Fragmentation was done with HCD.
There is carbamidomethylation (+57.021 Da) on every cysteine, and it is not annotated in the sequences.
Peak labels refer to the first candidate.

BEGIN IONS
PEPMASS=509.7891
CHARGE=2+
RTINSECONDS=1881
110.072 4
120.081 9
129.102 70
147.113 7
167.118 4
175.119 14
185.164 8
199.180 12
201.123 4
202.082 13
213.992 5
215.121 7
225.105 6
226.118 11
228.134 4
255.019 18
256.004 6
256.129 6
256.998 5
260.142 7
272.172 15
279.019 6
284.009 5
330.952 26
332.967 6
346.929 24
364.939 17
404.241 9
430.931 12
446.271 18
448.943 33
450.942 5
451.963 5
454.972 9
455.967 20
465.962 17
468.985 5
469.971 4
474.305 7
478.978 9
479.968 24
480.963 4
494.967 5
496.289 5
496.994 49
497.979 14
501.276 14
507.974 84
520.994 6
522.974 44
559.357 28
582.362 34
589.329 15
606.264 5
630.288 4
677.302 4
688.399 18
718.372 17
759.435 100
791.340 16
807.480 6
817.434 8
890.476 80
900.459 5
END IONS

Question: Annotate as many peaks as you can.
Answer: 175.119 [y1+], 260.142 [b2+], 446.271 [y4+], 501.276 [precursor-NH3++], 559.357 [y5+], 688.399 [y6+], 759.435 [y7+], 890.476 [y8+]

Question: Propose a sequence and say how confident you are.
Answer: KMAELGLTR [99%]

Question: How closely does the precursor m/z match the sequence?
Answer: The calculated m/z is 509.7893, so the error is -0.4 ppm.